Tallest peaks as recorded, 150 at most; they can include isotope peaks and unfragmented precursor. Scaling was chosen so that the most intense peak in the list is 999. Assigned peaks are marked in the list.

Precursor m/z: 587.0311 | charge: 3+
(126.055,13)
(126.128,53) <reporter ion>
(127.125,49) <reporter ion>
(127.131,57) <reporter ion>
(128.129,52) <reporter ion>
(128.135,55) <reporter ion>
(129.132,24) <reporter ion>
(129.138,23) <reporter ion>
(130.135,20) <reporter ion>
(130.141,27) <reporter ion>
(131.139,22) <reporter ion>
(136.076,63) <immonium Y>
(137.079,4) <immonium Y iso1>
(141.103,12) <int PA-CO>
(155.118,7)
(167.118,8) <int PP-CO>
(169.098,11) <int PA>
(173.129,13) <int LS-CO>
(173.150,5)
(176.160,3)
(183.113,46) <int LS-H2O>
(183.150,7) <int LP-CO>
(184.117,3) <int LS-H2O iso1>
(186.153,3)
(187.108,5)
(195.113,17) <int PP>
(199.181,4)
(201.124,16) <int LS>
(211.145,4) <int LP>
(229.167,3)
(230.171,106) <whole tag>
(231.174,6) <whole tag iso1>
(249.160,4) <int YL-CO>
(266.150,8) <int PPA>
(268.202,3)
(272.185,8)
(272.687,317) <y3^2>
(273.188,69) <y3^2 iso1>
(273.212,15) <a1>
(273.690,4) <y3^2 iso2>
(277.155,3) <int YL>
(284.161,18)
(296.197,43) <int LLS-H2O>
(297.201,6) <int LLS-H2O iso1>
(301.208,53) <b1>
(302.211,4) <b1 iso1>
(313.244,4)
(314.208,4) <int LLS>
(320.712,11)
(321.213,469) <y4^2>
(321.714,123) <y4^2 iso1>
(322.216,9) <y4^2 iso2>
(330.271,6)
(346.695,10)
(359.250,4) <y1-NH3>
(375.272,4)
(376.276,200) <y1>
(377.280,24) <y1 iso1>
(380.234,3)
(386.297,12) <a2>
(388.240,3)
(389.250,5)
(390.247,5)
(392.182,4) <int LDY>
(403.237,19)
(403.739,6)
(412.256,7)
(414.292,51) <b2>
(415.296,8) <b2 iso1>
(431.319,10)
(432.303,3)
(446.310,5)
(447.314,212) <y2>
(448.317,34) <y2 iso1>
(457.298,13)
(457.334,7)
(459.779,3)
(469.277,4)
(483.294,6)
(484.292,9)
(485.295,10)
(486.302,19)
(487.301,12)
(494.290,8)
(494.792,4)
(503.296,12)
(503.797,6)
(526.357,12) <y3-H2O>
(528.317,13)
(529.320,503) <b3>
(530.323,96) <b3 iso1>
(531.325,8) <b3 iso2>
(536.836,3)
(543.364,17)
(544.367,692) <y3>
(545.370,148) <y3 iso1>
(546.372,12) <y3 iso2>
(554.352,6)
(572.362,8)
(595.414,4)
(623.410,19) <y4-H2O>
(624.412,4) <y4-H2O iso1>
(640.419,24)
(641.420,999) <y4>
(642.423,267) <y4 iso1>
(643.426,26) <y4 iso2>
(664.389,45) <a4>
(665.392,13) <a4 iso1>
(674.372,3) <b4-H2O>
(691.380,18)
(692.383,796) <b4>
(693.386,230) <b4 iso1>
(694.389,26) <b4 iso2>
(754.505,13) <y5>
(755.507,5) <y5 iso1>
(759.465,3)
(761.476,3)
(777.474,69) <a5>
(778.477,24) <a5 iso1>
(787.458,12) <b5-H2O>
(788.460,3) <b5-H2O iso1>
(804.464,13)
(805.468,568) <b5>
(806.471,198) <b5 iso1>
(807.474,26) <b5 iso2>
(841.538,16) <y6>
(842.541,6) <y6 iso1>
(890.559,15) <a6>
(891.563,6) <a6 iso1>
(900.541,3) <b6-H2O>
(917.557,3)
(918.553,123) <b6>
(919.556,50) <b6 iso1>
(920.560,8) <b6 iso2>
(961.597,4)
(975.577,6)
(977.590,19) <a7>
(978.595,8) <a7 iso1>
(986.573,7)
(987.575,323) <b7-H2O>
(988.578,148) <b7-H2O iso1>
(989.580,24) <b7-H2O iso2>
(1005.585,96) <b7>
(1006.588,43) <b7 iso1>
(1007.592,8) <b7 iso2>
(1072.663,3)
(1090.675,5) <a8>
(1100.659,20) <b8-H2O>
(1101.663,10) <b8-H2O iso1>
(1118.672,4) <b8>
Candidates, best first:
1. [+229.1629]-ALDYLLSLPPAK[+229.1629] | very strong, 99%
Mods: a TMT 6/10/11-plex tag on the N-terminus and a TMT 6/10/11-plex tag on K12
Elemental formula: C78[13C]8H141N15[15N]2O21
Calculated mass: 1758.0697 Da
Error: +1.0 ppm
Bonds covered: 11 of 11
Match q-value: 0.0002
Protein: Cuticular protein 49Ae (Cpr49Ae, Q95RB2)
Taxon: Drosophila melanogaster

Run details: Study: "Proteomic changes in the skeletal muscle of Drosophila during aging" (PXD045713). Taxon: Drosophila melanogaster. Recorded for this sample: run type: fraction series; strain: w1118; material: thorax (skeletal muscle), male; mixed conditions: age 1 week and 8 weeks; fraction: 14. The protease used was trypsin. Setup: Orbitrap Fusion, HCD.